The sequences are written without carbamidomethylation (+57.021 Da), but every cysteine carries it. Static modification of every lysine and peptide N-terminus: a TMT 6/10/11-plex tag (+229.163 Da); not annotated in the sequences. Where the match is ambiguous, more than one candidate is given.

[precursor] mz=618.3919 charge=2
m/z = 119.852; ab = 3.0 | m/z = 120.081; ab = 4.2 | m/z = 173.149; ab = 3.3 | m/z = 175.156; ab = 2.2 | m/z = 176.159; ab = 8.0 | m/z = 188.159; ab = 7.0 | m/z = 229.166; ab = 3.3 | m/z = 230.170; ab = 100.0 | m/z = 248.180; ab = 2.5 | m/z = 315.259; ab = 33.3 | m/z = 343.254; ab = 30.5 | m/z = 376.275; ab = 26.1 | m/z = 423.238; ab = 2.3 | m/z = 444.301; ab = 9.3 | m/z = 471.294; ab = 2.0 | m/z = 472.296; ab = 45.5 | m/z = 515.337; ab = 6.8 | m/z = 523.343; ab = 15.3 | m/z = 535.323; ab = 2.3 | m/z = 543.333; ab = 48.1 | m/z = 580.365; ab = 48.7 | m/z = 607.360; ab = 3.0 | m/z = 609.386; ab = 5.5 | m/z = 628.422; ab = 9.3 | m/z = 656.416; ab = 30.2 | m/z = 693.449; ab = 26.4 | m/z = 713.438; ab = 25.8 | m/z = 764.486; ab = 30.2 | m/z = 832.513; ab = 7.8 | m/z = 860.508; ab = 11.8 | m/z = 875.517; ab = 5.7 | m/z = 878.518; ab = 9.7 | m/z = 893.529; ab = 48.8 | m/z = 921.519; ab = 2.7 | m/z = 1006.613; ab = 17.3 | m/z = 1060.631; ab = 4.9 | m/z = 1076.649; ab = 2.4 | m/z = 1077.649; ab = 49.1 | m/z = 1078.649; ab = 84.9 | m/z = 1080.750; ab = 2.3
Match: IEALGFK
Confidence: 99%
Other contenders: none
Mods: only the fixed ones
Intensity explained: 73%
Measured neutral mass: 1234.769 Da
Stretches of unproven order: none
Ions assigned:
m/z = 119.852; ab = 3.0; ion = ? | m/z = 120.081; ab = 4.2; ion = imm. F | m/z = 173.149; ab = 3.3; ion = ? | m/z = 175.156; ab = 2.2; ion = ? | m/z = 176.159; ab = 8.0; ion = ? | m/z = 188.159; ab = 7.0; ion = ? | m/z = 229.166; ab = 3.3; ion = ? | m/z = 230.170; ab = 100.0; ion = cleaved tag | m/z = 248.180; ab = 2.5; ion = ? | m/z = 315.259; ab = 33.3; ion = a(1) | m/z = 343.254; ab = 30.5; ion = b(1) | m/z = 376.275; ab = 26.1; ion = y(1) | m/z = 423.238; ab = 2.3; ion = ? | m/z = 444.301; ab = 9.3; ion = a(2) | m/z = 471.294; ab = 2.0; ion = ? | m/z = 472.296; ab = 45.5; ion = b(2) | m/z = 515.337; ab = 6.8; ion = a(3) | m/z = 523.343; ab = 15.3; ion = y(2) | m/z = 535.323; ab = 2.3; ion = ? | m/z = 543.333; ab = 48.1; ion = b(3) | m/z = 580.365; ab = 48.7; ion = y(3) | m/z = 607.360; ab = 3.0; ion = ? | m/z = 609.386; ab = 5.5; ion = p-H2O²⁺ | m/z = 628.422; ab = 9.3; ion = a(4) | m/z = 656.416; ab = 30.2; ion = b(4) | m/z = 693.449; ab = 26.4; ion = y(4) | m/z = 713.438; ab = 25.8; ion = b(5) | m/z = 764.486; ab = 30.2; ion = y(5) | m/z = 832.513; ab = 7.8; ion = a(6) | m/z = 860.508; ab = 11.8; ion = b(6) | m/z = 875.517; ab = 5.7; ion = y(6)-H2O | m/z = 878.518; ab = 9.7; ion = ? | m/z = 893.529; ab = 48.8; ion = y(6) | m/z = 921.519; ab = 2.7; ion = ? | m/z = 1006.613; ab = 17.3; ion = ? | m/z = 1060.631; ab = 4.9; ion = ? | m/z = 1076.649; ab = 2.4; ion = ? | m/z = 1077.649; ab = 49.1; ion = ? | m/z = 1078.649; ab = 84.9; ion = ? | m/z = 1080.750; ab = 2.3; ion = ?

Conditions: Sample species: Mus musculus. Sample conditions: strain: C57BL/6N; sex: male and female mixed in TMT set. The peptides come from proteins digested with trypsin. Setup: Orbitrap Exploris 240, HCD.